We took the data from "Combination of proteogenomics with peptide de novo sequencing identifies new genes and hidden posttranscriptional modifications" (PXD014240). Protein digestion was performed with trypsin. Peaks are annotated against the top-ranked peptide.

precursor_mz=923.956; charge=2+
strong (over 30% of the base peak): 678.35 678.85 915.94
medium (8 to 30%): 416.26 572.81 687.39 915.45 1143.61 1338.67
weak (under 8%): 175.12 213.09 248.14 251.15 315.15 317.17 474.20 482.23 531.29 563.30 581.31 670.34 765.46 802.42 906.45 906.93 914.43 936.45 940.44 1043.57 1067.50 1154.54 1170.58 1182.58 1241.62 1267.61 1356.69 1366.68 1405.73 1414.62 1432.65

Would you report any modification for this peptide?
Modifications to report: none.

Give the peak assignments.
175.12 = y1; 416.26 = y3; 531.29 = y4; 687.39 = y5; 802.42 = y6; 1143.61 = y9; 678.35 = y11^2+; 914.43 = y7-NH3; 1338.67 = y11-NH3; 474.20 = b4-H2O; 1414.62 = b12-NH3; 248.14 = a2; 213.09 = internal-DP

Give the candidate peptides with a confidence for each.
- QFTDPDLVEDRDQLR - 0.90